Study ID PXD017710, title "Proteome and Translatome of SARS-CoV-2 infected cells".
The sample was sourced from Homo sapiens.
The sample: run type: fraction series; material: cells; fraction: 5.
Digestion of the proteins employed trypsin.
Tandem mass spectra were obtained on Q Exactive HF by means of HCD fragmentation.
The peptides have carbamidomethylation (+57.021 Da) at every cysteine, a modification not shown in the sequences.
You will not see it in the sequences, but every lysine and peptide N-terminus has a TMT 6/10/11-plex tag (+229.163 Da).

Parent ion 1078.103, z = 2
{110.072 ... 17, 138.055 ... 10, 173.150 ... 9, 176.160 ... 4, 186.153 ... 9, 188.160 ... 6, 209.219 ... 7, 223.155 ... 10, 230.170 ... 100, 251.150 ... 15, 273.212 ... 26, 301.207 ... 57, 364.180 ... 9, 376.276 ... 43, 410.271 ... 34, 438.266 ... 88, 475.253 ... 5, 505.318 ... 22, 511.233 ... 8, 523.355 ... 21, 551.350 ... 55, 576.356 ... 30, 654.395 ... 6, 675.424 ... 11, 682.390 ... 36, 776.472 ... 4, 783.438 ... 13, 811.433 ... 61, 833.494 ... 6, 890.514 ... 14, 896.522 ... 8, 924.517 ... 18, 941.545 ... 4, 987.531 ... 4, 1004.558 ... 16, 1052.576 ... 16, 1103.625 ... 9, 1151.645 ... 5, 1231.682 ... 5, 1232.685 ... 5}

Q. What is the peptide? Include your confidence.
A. AHLMEIQVNGGTVAEK [almost certain]

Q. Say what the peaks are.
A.
110.072	Imm-H
223.155	internal HL-28
230.170	tag ion
251.150	internal HL
273.212	a1
301.207	b1
376.276	y1
410.271	a2
438.266	b2
505.318	y2
511.233	internal HLME
523.355	a3
551.350	b3
576.356	y3
654.395	a4
675.424	y4
682.390	b4
776.472	y5
783.438	a5
811.433	b5
833.494	y6
890.514	y7
896.522	a6
924.517	b6
987.531	y8-17
1004.558	y8
1052.576	b7
1103.625	y9
1151.645	b8
1231.682	y10
1232.685	y10 13C

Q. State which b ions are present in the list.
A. b1, b2, b3, b4, b5, b6, b7 and b8.

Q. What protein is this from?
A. Large ribosomal subunit protein uL3 (RPL3, P39023), residues 178 to 193.

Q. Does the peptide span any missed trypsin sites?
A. No missed cleavages.